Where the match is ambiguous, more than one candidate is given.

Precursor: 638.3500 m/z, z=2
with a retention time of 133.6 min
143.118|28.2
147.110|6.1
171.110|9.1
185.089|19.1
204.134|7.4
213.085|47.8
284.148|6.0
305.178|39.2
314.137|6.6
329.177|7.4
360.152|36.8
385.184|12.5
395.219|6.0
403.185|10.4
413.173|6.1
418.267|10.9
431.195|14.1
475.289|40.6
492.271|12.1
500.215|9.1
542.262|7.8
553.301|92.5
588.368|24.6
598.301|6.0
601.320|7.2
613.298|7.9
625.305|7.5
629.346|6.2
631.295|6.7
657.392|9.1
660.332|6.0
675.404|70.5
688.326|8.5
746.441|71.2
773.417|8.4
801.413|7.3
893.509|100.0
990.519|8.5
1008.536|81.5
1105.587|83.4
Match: AVPDFASLGLTGK
How sure: secure
Mods: none
Formula: C58H94N14O18
Backbone bonds with an ion: 11 of 12
Stretches of unproven order: A1-V2
Marked peaks:
143.118	a2
147.110	y1
171.110	b2
204.134	y2
213.085	int(PD)
305.178	y3
418.267	y4
431.195	int(PDFA)
475.289	y5
553.301	y11^2
588.368	y6
629.346	p-18^2
657.392	y7-18
660.332	a7
675.404	y7
688.326	b7
746.441	y8
773.417	a8
801.413	b8
893.509	y9
990.519	y10-18
1008.536	y10
1105.587	y11

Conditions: Recorded for this sample: organism: marine sediment microbial community; material: marine sediment proteome. Enzymatic digestion was performed using trypsin. MS instrument: TripleTOF 5600.